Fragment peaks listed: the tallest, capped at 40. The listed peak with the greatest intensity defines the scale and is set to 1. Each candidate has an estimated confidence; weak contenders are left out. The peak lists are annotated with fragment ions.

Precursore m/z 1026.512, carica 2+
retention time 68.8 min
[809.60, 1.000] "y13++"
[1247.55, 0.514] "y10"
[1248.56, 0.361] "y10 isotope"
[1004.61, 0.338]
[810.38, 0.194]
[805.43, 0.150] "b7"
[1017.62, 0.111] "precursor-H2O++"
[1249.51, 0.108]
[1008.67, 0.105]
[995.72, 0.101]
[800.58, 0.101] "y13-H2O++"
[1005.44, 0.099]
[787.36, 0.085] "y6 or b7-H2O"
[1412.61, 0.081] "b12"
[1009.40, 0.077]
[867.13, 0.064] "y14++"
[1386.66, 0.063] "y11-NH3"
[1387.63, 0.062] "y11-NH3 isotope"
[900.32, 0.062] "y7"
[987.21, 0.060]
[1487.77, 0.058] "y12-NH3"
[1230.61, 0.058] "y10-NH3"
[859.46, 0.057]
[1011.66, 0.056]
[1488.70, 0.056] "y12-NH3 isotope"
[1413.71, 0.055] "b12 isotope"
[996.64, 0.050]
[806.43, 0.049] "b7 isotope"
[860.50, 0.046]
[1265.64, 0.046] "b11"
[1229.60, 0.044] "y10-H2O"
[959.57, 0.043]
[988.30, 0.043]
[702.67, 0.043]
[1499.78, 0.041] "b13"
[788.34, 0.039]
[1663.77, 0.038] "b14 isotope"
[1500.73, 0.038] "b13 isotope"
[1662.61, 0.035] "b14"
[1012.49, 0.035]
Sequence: AFTDLTRPYSLFSYNTR, 0.99
PTMs: none
Calculated monoisotopic mass: 2051.0112 Da
Matched intensity: 68%
Cleavages seen: 8 of 16
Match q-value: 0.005
Order taken from the database: A1-T3, L5-R7, P8-S10, N15-R17

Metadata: Enzymatic digestion was performed using trypsin. Fragmentation by CID; spectra measured on LTQ Orbitrap Velos. The fragment scans are low resolution (about ±0.5 m/z).